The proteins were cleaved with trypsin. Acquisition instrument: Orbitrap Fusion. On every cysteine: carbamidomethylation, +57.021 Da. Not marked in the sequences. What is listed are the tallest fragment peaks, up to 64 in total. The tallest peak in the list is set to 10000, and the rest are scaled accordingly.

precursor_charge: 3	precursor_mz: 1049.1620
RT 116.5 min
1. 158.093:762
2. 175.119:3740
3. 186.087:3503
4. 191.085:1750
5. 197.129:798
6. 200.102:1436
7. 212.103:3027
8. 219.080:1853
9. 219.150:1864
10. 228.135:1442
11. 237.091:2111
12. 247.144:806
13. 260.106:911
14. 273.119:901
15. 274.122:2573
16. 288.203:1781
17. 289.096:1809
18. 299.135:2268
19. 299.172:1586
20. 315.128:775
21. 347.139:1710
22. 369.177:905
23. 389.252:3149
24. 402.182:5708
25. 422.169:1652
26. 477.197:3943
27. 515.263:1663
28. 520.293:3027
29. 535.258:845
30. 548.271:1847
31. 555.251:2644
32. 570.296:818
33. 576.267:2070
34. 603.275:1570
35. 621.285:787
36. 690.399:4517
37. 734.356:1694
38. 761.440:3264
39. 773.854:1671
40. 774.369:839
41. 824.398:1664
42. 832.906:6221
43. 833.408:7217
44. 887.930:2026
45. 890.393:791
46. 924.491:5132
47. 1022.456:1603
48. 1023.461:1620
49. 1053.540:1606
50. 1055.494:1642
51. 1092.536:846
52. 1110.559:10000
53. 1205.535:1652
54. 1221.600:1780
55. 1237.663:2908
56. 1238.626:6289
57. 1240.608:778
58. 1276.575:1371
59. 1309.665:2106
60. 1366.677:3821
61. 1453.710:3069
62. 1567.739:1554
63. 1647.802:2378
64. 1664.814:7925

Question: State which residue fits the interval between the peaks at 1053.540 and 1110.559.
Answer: gap=57.019; residue=glycine (G); residue mass=57.021

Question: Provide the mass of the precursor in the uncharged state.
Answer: Subtract 1.00728 from the m/z and multiply the result by 3: 3144.464 Da.

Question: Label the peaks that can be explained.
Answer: {"175.119": "y1+", "288.203": "y2+", "389.252": "y3+", "520.293": "y4+", "690.399": "y6+", "761.440": "y7+", "924.491": "y8+", "1053.540": "y9+", "1110.559": "y10+", "1238.626": "y11+", "1309.665": "y12+", "1366.677": "y13+", "1453.710": "y14+", "1567.739": "y15+", "1664.814": "y16+", "832.906": "y16++", "274.122": "b2+", "402.182": "b3+", "515.263": "b4+", "1022.456": "b9+", "158.093": "y1-NH3+", "1092.536": "y10-H2O+", "1221.600": "y11-NH3+", "1647.802": "y16-NH3+", "824.398": "y16-NH3++", "887.930": "y17-H2O++", "1205.535": "b11-NH3+", "186.087": "int(QG)", "191.085": "int(SM-CO)", "200.102": "int(AQ)", "212.103": "int(PN)", "219.080": "int(SM)", "260.106": "int(MQ)", "289.096": "int(CQ)", "299.135": "int(PNS)", "315.128": "int(QGE)", "347.139": "int(SMQ)", "555.251": "int(PNSGAQ)", "833.408": "y16++ isotope", "1023.461": "b9+ isotope"}

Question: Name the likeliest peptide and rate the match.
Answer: LCQITGYDAISMQPNSGAQGEYAGLMTIR
Assignment confidence: near certain

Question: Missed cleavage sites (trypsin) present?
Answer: It has none.

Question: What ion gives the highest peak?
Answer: The ion at m/z 1110.559 is y10+, corresponding to the last 10 residues (GEYAGLMTIR), charge 1+.

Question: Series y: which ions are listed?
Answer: y1, y2, y3, y4, y6, y7, y8, y9, y10, y11, y12, y13, y14, y15 and y16.